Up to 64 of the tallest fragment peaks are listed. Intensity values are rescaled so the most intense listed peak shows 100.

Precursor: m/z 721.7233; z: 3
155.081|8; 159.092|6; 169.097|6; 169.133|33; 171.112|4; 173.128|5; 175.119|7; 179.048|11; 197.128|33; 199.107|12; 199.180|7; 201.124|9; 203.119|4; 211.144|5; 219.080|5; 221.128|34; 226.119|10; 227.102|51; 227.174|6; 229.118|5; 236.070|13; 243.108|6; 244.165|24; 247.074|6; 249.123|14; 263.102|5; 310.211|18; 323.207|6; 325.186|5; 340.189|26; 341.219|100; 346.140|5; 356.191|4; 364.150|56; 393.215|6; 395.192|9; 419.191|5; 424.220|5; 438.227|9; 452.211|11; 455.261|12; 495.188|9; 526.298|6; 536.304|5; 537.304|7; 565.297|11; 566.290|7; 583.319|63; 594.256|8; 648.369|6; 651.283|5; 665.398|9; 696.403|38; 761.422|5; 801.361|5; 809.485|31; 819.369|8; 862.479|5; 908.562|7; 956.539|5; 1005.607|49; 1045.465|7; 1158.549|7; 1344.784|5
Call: TFDMVGPAPELPVILGANPPK - very high
PTMs: none
Molecular formula: C100H159N23O28S
Calculated monoisotopic mass: 2162.1446 Da
Precursor error: +1.6 ppm
Share of listed intensity explained: 84%
Bond coverage: 16 of 20
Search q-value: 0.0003
Neutral mass: 2162.148 Da
Order not shown by the fragments: T1-F2, P7-A8, P9-E10, P20-K21
Peak identities: 341.219 -> y3 | 583.319 -> y6 | 364.150 -> b3 | 227.102 -> int PE | 1005.607 -> y10 | 696.403 -> y7 | 221.128 -> a2 | 197.128 -> int PV | 169.133 -> int PV-28 | 809.485 -> y8 | 340.189 -> y7-17^2 | 244.165 -> y2 | 310.211 -> int LPV | 249.123 -> b2 | 455.261 -> y4 | 199.107 -> int PE-28 | 226.119 -> int GPA | 395.192 -> int PAPE | 495.188 -> b4 | 594.256 -> b5 | 155.081 -> int GP | 819.369 -> b8 | 1158.549 -> b11 | 566.290 -> y6-17 | 908.562 -> y9 | 1045.465 -> b10 | 199.180 -> int IL-28 | 169.097 -> int PA | 243.108 -> int GAN | 526.298 -> y5 | 323.207 -> y3-18 | 247.074 -> int DM | 227.174 -> int IL | 263.102 -> int FD | 346.140 -> b3-18 | 211.144 -> int LP | 1344.784 -> y13 | 536.304 -> int PELPV | 801.361 -> b8-18 | 325.186 -> int VGPA | 219.080 -> int DM-28 | 651.283 -> b6 | 356.191 -> int LGAN | 171.112 -> y3^2

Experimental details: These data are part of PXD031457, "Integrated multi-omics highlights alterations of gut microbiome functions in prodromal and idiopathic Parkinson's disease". Sample conditions: organism: human gut metagenome; material: feces. The proteins underwent trypsin digestion. Instrument | Q Exactive HF.